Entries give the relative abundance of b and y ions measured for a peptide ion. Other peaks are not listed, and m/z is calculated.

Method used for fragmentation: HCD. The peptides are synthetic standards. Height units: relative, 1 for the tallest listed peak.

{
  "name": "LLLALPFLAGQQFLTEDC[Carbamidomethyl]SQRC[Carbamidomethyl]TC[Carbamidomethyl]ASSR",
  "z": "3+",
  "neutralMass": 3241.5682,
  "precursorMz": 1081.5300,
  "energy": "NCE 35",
  "peak_mz": [175.119, 227.175, 262.151, 340.259, 349.183, 411.297, 524.381, 580.251, 686.779, 744.293, 841.329, 859.338, 915.880, 989.414, 1053.443, 1117.473, 1145.984, 1181.502, 1238.044, 1311.578, 1360.105, 1372.552, 1416.647, 1452.165, 1508.707],
  "relInt": [0.09, 0.48, 0.03, 0.37, 0.03, 0.39, 0.04, 0.02, 0.11, 0.01, 0.02, 0.03, 0.03, 0.06, 0.02, 0.03, 0.18, 0.17, 0.09, 0.06, 1.00, 0.07, 0.10, 0.06, 0.05],
  "annotation": ["y1", "b2", "y2", "b3", "y3", "b4", "b5", "y5", "y11^2", "y12^2", "y7", "y14^2", "y15^2", "y16^2", "y17^2", "y18^2", "y19^2", "y20^2", "y21^2", "y22^2", "y23^2", "y11", "y24^2", "y25^2", "y26^2"]
}

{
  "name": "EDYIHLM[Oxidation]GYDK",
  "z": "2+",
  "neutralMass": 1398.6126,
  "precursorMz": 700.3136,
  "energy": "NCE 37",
  "peak_mz": [147.113, 245.077, 262.140, 408.140, 425.203, 440.205, 482.225, 496.747, 521.224, 578.279, 629.260, 635.792, 658.283, 742.344, 771.367, 879.403, 918.403, 975.424, 992.487, 1155.550],
  "relInt": [0.48, 1.00, 0.48, 0.37, 0.12, 0.23, 0.31, 0.03, 0.04, 0.03, 0.21, 0.02, 0.25, 0.23, 0.10, 0.26, 0.03, 0.03, 0.05, 0.02],
  "annotation": ["y1", "b2", "y2", "b3", "y3", "y7^2", "y4", "y8^2", "b4", "y9^2", "y5", "y10^2", "b5", "y6", "b6", "y7", "b7", "b8", "y8", "y9"]
}

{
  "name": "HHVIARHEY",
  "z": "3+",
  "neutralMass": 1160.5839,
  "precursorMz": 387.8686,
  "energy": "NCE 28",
  "peak_mz": [182.081, 275.125, 357.712, 374.194, 426.241, 490.762, 512.770, 675.321, 788.405],
  "relInt": [0.73, 0.89, 0.52, 1.00, 1.00, 0.81, 0.91, 0.93, 0.79],
  "annotation": ["y1", "b2", "b6^2", "b3", "b7^2", "b8^2", "y8^2", "y5", "y6"]
}

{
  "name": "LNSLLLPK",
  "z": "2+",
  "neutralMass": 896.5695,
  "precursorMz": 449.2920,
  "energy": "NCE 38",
  "peak_mz": [147.113, 228.134, 244.166, 315.166, 357.250, 428.250, 470.334, 583.418, 670.450, 784.493],
  "relInt": [0.29, 0.17, 1.00, 0.30, 0.17, 0.14, 0.07, 0.07, 0.12, 0.07],
  "annotation": ["y1", "b2", "y2", "b3", "y3", "b4", "y4", "y5", "y6", "y7"]
}

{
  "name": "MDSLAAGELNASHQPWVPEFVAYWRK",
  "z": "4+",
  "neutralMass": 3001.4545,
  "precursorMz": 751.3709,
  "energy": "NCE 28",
  "peak_mz": [147.113, 247.075, 334.107, 447.191, 485.269, 489.293, 518.228, 549.790, 589.265, 598.317, 647.851, 652.357, 723.394, 743.385, 786.399, 789.417, 805.406, 822.462, 829.085, 852.764, 853.446, 890.459, 919.470, 921.976, 957.812, 965.492, 969.531, 1058.032, 1195.626, 1278.643],
  "relInt": [0.06, 0.41, 0.39, 0.07, 0.04, 0.05, 0.10, 0.03, 0.06, 1.00, 0.08, 0.11, 0.38, 0.19, 0.14, 0.14, 0.53, 0.14, 0.51, 0.48, 0.64, 0.16, 0.14, 0.07, 0.18, 0.08, 0.13, 0.06, 0.74, 0.08],
  "annotation": ["y1", "b2", "b3", "b4", "y7^2", "y3", "b5", "y8^2", "b6", "y9^2", "y10^2", "y4", "y5", "y18^3", "y19^3", "y12^2", "y20^3", "y6", "y21^3", "y22^3", "y13^2", "y23^3", "y24^3", "y14^2", "y25^3", "y15^2", "y7", "y17^2", "y9", "y22^2"]
}

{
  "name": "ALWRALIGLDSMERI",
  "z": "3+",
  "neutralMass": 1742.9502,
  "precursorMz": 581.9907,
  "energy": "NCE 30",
  "peak_mz": [132.102, 185.128, 417.246, 548.286, 635.318, 711.430, 750.345, 780.422, 824.514, 881.536, 920.451],
  "relInt": [0.51, 0.28, 0.22, 0.25, 0.80, 0.77, 1.00, 0.52, 0.24, 0.75, 0.71],
  "annotation": ["y1", "b2", "y3", "y4", "y5", "b6", "y6", "y13^2", "b7", "b8", "y8"]
}

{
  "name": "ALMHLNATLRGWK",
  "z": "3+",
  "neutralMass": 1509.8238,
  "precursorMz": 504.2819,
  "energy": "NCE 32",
  "peak_mz": [147.113, 185.128, 316.169, 330.203, 333.192, 376.200, 380.727, 390.214, 416.245, 453.228, 473.267, 529.809, 546.315, 561.316, 566.312, 589.827, 598.338, 659.399, 663.859, 680.355, 682.866, 720.401, 751.392, 760.446, 831.484, 852.440, 945.526, 1058.611, 1178.646, 1195.669],
  "relInt": [0.12, 0.27, 0.01, 0.01, 0.01, 0.01, 0.02, 0.04, 0.06, 0.08, 0.14, 0.39, 0.05, 0.03, 0.05, 0.16, 1.00, 0.12, 0.64, 0.06, 0.03, 0.08, 0.04, 0.16, 0.15, 0.01, 0.43, 0.35, 0.01, 0.02],
  "annotation": ["y1", "b2", "b3", "y5^2", "y2", "b7^2", "y6^2", "y3", "y7^2", "b4", "y8^2", "y9^2", "y4", "b10^2", "b5", "b11^2", "y10^2", "y5", "y11^2", "b6", "b12^2", "y12^2", "b7", "y6", "y7", "b8", "y8", "y9", "b11", "y10"]
}

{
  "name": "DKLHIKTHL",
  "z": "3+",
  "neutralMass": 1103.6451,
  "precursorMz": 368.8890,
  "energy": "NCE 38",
  "peak_mz": [132.102, 244.129, 247.640, 269.161, 306.197, 357.213, 370.208, 374.727, 494.272, 498.303, 611.388, 748.446],
  "relInt": [0.37, 0.15, 0.03, 1.00, 0.03, 0.18, 0.41, 0.43, 0.21, 0.53, 0.26, 0.06],
  "annotation": ["y1", "b2", "b4^2", "y2", "y5^2", "b3", "y3", "y6^2", "b4", "y4", "y5", "y6"]
}

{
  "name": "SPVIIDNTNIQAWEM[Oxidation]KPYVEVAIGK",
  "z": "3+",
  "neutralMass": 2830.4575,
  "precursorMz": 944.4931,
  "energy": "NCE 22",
  "peak_mz": [147.113, 185.092, 204.134, 284.160, 317.218, 388.255, 397.245, 487.324, 510.329, 552.327, 616.366, 625.356, 625.844, 690.366, 739.398, 783.405, 818.924, 840.446, 882.953, 939.495, 954.489, 975.551, 996.517, 1047.040, 1067.573, 1104.062, 1108.556, 1161.575, 1195.632, 1218.117, 1250.681, 1258.130, 1266.669, 1274.659, 1324.194, 1379.724, 1452.748],
  "relInt": [0.02, 0.16, 0.08, 0.86, 0.04, 0.05, 0.92, 0.03, 0.42, 0.01, 0.02, 0.17, 0.05, 0.07, 0.04, 0.08, 0.08, 0.05, 0.07, 0.51, 0.03, 0.13, 0.13, 0.14, 0.04, 0.22, 0.02, 0.76, 0.03, 1.00, 0.03, 0.02, 0.05, 0.46, 0.10, 0.03, 0.02],
  "annotation": ["y1", "b2", "y2", "b3", "y3", "y4", "b4", "y5", "b5", "y10^2", "y6", "b6", "y11^2", "y12^2", "b7", "y13^2", "y14^2", "b8", "y15^2", "y16^2", "b9", "y9", "y17^2", "y18^2", "b10", "y19^2", "b19^2", "y20^2", "b11", "y21^2", "y11", "b22^2", "b12", "y22^2", "y23^2", "y12", "b13"]
}

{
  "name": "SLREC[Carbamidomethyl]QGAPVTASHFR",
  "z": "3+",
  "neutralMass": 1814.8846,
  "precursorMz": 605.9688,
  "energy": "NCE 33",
  "peak_mz": [175.119, 201.123, 273.643, 309.161, 322.187, 357.224, 359.685, 387.682, 409.219, 416.193, 451.711, 457.746, 459.246, 493.264, 500.237, 546.278, 600.296, 617.315, 646.298, 718.363, 774.356, 808.392, 817.432, 831.378, 902.415, 914.484, 985.521, 1042.543, 1098.536],
  "relInt": [0.09, 0.04, 0.02, 0.03, 0.03, 0.02, 0.09, 0.03, 0.03, 0.12, 0.06, 0.45, 0.04, 0.02, 0.05, 0.14, 0.04, 0.22, 0.04, 0.63, 0.05, 0.03, 0.18, 0.20, 0.59, 1.00, 0.02, 0.26, 0.02],
  "annotation": ["y1", "b2", "y4^2", "y5^2", "y2", "b3", "y6^2", "b6^2", "y7^2", "b7^2", "b8^2", "y8^2", "y3", "y9^2", "b9^2", "y4", "b11^2", "y5", "b5", "y6", "b6", "y14^2", "y7", "b7", "b8", "y8", "y9", "y10", "b10"]
}

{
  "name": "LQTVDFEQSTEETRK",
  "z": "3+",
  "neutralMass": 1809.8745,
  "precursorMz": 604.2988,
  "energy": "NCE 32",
  "peak_mz": [147.113, 242.150, 303.214, 331.677, 343.198, 382.201, 404.262, 425.717, 489.746, 533.304, 554.267, 557.293, 627.802, 662.347, 685.315, 734.849, 763.394, 785.373, 832.892, 833.404, 849.402, 850.427, 961.463, 978.485, 1107.528, 1254.596, 1369.623],
  "relInt": [0.04, 0.50, 0.04, 0.01, 0.08, 0.03, 0.13, 0.04, 0.08, 0.16, 0.10, 0.02, 0.32, 0.22, 0.57, 0.29, 0.27, 1.00, 0.04, 0.05, 0.09, 0.62, 0.10, 0.33, 0.23, 0.10, 0.20],
  "annotation": ["y1", "b2", "y2", "y5^2", "b3", "y6^2", "y3", "y7^2", "y8^2", "y4", "y9^2", "b5", "y10^2", "y5", "y11^2", "y12^2", "y6", "y13^2", "b14^2", "b7", "y14^2", "y7", "b8", "y8", "y9", "y10", "y11"]
}